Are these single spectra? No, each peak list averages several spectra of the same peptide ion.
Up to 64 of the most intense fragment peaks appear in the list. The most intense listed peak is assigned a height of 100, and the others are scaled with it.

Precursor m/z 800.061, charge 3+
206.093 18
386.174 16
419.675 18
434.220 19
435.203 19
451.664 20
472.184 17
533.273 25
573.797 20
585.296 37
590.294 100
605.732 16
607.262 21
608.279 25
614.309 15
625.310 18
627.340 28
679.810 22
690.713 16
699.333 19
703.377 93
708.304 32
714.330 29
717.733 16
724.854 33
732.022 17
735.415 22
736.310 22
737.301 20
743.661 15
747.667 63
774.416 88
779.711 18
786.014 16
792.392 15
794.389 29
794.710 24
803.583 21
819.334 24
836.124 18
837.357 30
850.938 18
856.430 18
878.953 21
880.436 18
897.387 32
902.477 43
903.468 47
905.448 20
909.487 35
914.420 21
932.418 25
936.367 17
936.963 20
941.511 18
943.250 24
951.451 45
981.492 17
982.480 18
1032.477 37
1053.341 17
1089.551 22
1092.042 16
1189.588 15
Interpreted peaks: y5 at 590.294; y6 at 703.377; y7 at 774.416; y8 isotope at 903.468; y8 at 902.477; y13++ at 724.854; a7 at 708.304; b8 at 837.357; b9-H2O at 932.418; y4 at 533.273; b8-H2O at 819.334; b7 at 736.310; b6 at 607.262; y17-H2O++ at 936.963; b7 isotope at 737.301; int. WQA at 386.174; y10 at 1189.588
Suggested sequence: AFDSSVETITTGTWQALGTAWR
Assignment confidence: fairly high
Modifications: none
Elemental formula: C107H160N28O35
Theoretical neutral mass: 2397.1601 Da
Explained intensity: 39%
Backbone bonds with an ion: 10 of 21
Order not fixed by the main ion series: A1-V6, T10-G12, T13-W14, T19-R22

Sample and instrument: Sample origin: Zea mays. Fragmentation was carried out by CID.